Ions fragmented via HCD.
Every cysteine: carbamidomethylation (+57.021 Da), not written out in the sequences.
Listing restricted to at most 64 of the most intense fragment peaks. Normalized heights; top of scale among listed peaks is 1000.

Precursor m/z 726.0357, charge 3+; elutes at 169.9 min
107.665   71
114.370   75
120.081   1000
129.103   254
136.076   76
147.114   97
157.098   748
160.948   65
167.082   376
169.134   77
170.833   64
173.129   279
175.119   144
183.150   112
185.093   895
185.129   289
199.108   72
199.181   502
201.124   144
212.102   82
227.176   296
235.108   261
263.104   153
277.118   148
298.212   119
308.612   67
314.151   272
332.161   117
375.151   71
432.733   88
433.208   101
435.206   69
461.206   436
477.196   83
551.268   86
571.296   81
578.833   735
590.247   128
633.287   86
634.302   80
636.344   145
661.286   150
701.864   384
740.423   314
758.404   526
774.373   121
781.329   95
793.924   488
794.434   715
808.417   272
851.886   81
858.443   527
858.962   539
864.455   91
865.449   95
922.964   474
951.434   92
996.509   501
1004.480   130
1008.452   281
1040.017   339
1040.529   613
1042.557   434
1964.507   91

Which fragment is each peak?
175.119 -> y1 +R, 578.833 -> y10++, 636.344 -> y11++ +D, 701.864 -> y12++ +M, 758.404 -> y13++ +L, 793.924 -> y14++ +A, 858.443 -> y15++ +E, 922.964 -> y16++ +E, 996.509 -> y17++ +F, 1040.017 -> y18++ +S, 185.093 -> b2 +PS, 332.161 -> b3 +F, 461.206 -> b4 +E, 590.247 -> b5 +E, 661.286 -> b6 +A, 774.373 -> b7 +L, 167.082 -> b2-H2O, 314.151 -> b3-H2O, 157.098 -> a2, 433.208 -> a4, 633.287 -> a6, 173.129 -> internal SL-CO, 185.129 -> internal AL, 201.124 -> internal SL, 212.102 -> internal NP, 235.108 -> internal SF, 277.118 -> internal FE, 477.196 -> internal FEEA, 120.081 -> imm. F

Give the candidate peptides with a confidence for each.
PSFEEALMDNPSLAFVRPR (confident, 99%)

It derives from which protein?
DNA repair protein XRCC1 (XRCC1, P18887), residues 592 to 610.